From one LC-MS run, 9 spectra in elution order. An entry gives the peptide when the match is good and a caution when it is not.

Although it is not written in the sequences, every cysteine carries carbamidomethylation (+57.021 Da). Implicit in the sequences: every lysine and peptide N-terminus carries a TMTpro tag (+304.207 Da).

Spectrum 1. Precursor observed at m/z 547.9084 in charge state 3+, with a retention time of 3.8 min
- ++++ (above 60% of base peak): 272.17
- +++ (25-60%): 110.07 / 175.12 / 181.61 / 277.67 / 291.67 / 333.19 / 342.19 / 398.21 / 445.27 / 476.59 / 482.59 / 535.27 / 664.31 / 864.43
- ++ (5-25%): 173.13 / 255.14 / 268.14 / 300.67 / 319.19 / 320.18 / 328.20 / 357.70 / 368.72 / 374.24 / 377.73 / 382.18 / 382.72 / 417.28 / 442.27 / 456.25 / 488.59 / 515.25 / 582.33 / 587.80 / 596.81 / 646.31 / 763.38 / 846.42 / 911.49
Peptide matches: {"S(+79.97)AHTVEHGS(+79.97)PR": 0.99}
Peak identities: 272.17 [y2], 110.07 [immonium H], 445.27 [b2-H3PO4], 664.31 [y6-H3PO4], 291.67 [b3-H3PO4^2+], 342.19 [b4-H3PO4^2+], 535.27 [y5-H3PO4], 864.43 [y8-H3PO4], 398.21 [y4-H3PO4], 175.12 [y1], 763.38 [y7-H3PO4], 582.33 [b3-H3PO4], 456.25 [b6-H3PO4^2+], 911.49 [b6-H3PO4], 268.14 [y5-H3PO4^2+], 255.14 [y2-NH3], 382.18 [b4-H2O^2+], 515.25 [precursor-H3PO4^3+]

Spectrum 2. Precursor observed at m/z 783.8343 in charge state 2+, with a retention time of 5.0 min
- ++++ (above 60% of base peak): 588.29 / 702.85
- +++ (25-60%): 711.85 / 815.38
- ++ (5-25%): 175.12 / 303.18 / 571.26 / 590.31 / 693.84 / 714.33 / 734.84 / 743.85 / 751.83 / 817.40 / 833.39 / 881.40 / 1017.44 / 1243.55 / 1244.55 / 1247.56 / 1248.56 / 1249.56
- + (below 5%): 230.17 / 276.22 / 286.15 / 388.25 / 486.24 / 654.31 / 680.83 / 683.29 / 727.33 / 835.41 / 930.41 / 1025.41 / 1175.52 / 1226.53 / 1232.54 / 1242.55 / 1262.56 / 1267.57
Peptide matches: {"M(+15.99)SDTGS(+79.97)PGMQR": 0.95}
Peak identities: 588.29 [y5], 815.38 [y8-H3PO4], 734.84 [precursor-H3PO4^2+], 590.31 [b3-CH4SO], 175.12 [y1], 881.40 [b6-H3PO4], 571.26 [y5-NH3], 1017.44 [y10-H3PO4], 751.83 [precursor-CH4SO^2+], 714.33 [y7-H3PO4], 303.18 [y2], 286.15 [y2-NH3], 930.41 [y9-H3PO4], 654.31 [b3]

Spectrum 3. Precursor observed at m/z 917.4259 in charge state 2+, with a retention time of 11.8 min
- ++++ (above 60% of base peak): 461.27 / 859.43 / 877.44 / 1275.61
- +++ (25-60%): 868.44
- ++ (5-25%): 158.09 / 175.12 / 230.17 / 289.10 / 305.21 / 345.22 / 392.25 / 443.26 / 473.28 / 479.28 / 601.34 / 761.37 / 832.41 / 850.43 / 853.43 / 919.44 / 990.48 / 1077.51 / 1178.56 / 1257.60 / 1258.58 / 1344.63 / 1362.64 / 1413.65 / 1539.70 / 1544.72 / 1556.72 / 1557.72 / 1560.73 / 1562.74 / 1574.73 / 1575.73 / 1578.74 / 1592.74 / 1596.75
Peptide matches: {"SS(+79.97)PTSASACGAQGLR": 0.98}
Peak identities: 1275.61 [y13], 461.27 [b2-H3PO4], 868.44 [precursor-H3PO4^2+], 175.12 [y1], 1077.51 [y11], 990.48 [y10], 919.44 [y9], 392.25 [b1], 305.21 [tag ion], 1257.60 [y13-H2O], 601.34 [y6], 1344.63 [y14-H3PO4], 832.41 [y8], 761.37 [y7], 345.22 [y3], 1178.56 [y12], 158.09 [y1-NH3], 1258.58 [y13-NH3], 289.10 [ACG internal], 473.28 [y4]

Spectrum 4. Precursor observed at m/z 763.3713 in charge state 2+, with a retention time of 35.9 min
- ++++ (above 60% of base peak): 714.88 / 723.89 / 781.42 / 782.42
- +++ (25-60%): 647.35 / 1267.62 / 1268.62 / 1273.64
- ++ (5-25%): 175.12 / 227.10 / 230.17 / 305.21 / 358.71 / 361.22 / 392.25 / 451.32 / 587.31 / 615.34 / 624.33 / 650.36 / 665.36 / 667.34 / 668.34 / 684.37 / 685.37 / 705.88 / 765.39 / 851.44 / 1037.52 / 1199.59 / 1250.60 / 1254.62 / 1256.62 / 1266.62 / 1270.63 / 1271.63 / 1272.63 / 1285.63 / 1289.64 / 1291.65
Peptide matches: {"SWS(+79.97)PPPEVSR": 0.99}
Peak identities: 781.42 [y7], 647.35 [b3-H3PO4], 392.25 [b1], 175.12 [y1], 361.22 [y3], 305.21 [tag ion], 667.34 [y6-NH3], 684.37 [y6], 587.31 [y5]

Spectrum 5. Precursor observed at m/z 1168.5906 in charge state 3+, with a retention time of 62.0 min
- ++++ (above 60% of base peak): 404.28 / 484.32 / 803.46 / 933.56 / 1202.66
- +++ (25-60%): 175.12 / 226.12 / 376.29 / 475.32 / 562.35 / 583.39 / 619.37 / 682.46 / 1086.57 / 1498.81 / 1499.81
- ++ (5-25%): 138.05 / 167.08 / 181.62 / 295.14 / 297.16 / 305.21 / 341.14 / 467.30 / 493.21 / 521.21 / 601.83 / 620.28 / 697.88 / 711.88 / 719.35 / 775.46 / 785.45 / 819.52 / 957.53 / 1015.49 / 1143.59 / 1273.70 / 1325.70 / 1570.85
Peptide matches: {"VASGPSPGEGIS(+79.97)PQSAQAPQAPGDNHVVPVLR": 0.90, "VASGPSPGEGISPQS(+79.97)AQAPQAPGDNHVVPVLR": 0.05}
These differ only in where the modification sits.
Peak identities (best match): 484.32 [y4], 1202.66 [y11], 803.46 [b6], 404.28 [b1], 933.56 [y8], 1499.81 [y14 isotope], 1498.81 [y14], 226.12 [PQ internal], 583.39 [y5], 475.32 [b2], 619.37 [b4], 562.35 [b3], 1086.57 [b9], 376.29 [a1], 682.46 [y6], 175.12 [y1], 775.46 [a6], 297.16 [QAP internal], 1143.59 [b10], 620.28 [PGDNHV internal], 521.21 [PGDNH internal], 601.83 [y11^2+], 1273.70 [y12], 785.45 [b6-H2O], 305.21 [tag ion], 819.52 [y7], 1325.70 [b12-H3PO4], 341.14 [PGEG internal], 957.53 [b8], 467.30 [y4-NH3]

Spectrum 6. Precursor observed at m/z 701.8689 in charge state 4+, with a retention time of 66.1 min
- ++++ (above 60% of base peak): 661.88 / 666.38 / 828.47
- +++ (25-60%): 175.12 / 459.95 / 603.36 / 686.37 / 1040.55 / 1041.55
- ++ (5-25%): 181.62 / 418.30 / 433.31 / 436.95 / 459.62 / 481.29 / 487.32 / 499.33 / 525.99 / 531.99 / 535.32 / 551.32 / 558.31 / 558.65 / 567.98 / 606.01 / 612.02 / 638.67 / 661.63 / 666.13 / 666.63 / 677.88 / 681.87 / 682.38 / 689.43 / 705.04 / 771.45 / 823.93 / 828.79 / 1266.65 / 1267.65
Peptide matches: {"M(+15.99)VIQLRPGRS(+79.97)PEPDGPAPAFLR": 0.90}
Peak identities: 828.47 [y8], 1041.55 [y10 isotope], 1040.55 [y10], 175.12 [y1], 603.36 [y5], 1266.65 [y12], 487.32 [b2-CH4SO], 771.45 [y7], 551.32 [b2]

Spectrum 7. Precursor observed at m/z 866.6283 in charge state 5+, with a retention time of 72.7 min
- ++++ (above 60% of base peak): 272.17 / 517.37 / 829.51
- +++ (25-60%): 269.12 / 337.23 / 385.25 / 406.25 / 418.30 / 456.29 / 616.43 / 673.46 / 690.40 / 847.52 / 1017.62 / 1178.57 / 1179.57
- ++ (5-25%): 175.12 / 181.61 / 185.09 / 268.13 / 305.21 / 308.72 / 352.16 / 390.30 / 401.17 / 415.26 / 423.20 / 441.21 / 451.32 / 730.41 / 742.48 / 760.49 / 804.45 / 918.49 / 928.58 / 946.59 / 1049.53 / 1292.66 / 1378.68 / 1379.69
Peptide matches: {"IVVGSSVAPGNTAPSPSSPTS(+79.97)PTSDATTSLEMNNPHAIPR": 0.20, "IVVGSSVAPGNTAPS(+79.97)PSSPTSPTSDATTSLEMNNPHAIPR": 0.20, "IVVGSSVAPGNTAPSPSS(+79.97)PTSPTSDATTSLEMNNPHAIPR": 0.20, "IVVGSSVAPGNTAPSPSSPTSPTS(+79.97)DATTSLEMNNPHAIPR": 0.05}
These differ only in where the modification sits.
Peak identities (best match): 517.37 [b2], 829.51 [b6-H2O], 272.17 [y2], 690.40 [y6], 418.30 [b1], 616.43 [b3], 1017.62 [b8], 847.52 [b6], 269.12 [PGN internal], 456.29 [y4], 673.46 [b4], 385.25 [y3], 1179.57 [y10 isotope], 1178.57 [y10], 1049.53 [y9], 760.49 [b5], 1379.69 [y12 isotope], 175.12 [y1], 928.58 [b7-H2O], 918.49 [y8], 441.21 [PGNTA internal], 804.45 [y7], 185.09 [PS internal], 390.30 [a1], 946.59 [b7], 742.48 [b5-H2O], 401.17 [PTSD internal], 1378.68 [y12], 305.21 [tag ion]

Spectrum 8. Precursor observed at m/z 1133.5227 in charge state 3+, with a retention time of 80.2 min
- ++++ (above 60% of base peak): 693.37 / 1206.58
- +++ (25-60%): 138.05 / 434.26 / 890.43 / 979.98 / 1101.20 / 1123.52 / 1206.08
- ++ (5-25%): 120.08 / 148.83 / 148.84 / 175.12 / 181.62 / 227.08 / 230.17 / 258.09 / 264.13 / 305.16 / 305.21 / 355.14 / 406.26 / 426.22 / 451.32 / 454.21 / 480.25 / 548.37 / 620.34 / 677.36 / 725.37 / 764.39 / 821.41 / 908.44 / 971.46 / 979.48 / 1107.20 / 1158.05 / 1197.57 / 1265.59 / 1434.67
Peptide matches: {"EWGSGS(+79.97)PPCVPGPQEGLRPMSDSVGGAFR": 0.90}
Peak identities: 693.37 [y7], 890.43 [b6-H3PO4], 434.26 [b1], 979.98 [y19^2+ isotope], 1206.08 [y23^2+], 1123.52 [y11], 175.12 [y1], 979.48 [y19^2+], 355.14 [PPC internal], 1197.57 [y23-NH3^2+], 406.26 [a1], 677.36 [b3], 258.09 [PC internal], 725.37 [y14^2+], 620.34 [b2], 305.21 [tag ion], 305.16 [y2-NH3], 821.41 [b5], 454.21 [PPCV internal], 764.39 [b4], 120.08 [immonium F]

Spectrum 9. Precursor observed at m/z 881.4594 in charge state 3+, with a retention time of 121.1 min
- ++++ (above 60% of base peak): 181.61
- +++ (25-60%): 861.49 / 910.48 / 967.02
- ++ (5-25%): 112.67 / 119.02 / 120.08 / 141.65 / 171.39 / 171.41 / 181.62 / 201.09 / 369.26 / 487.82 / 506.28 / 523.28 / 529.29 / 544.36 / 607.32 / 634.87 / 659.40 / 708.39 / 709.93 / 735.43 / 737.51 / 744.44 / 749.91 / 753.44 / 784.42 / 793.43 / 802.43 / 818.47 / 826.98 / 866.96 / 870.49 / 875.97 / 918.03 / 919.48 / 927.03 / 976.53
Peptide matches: {"KPAS(+79.97)ITETSFSLLMAEAAS": 0.98}
Peak identities: 910.48 [b11-H2O^2+], 967.02 [b12-H2O^2+], 793.43 [b9-H2O^2+], 737.51 [b1], 866.96 [b10-H2O^2+], 919.48 [b11^2+], 544.36 [b5-H3PO4^2+], 708.39 [b7^2+], 870.49 [b11-H3PO4^2+], 753.44 [b9-H3PO4^2+], 369.26 [b1^2+], 201.09 [AE internal], 802.43 [b9^2+], 634.87 [b6-H2O^2+], 749.91 [b8-H2O^2+], 659.40 [b7-H3PO4^2+], 120.08 [immonium F], 709.93 [b8-H3PO4^2+], 875.97 [b10^2+], 826.98 [b10-H3PO4^2+], 487.82 [b4-H3PO4^2+], 927.03 [b12-H3PO4^2+]

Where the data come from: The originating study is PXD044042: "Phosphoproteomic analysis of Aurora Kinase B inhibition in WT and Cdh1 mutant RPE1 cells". The sample under study is from Homo sapiens. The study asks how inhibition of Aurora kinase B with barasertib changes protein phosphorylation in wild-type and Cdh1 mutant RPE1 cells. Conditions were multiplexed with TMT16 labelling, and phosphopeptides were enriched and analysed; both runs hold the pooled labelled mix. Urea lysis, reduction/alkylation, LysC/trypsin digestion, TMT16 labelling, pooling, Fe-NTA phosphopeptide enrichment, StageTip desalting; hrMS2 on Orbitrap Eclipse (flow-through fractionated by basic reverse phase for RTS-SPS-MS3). Recorded for this sample: strain: RPE1; material: cells; tmt mix: wild type and Cdh1 mutant, barasertib and untreated. Protein cleavage by trypsin. The mass spectrometer used was Orbitrap Eclipse, with HCD as the fragmentation method.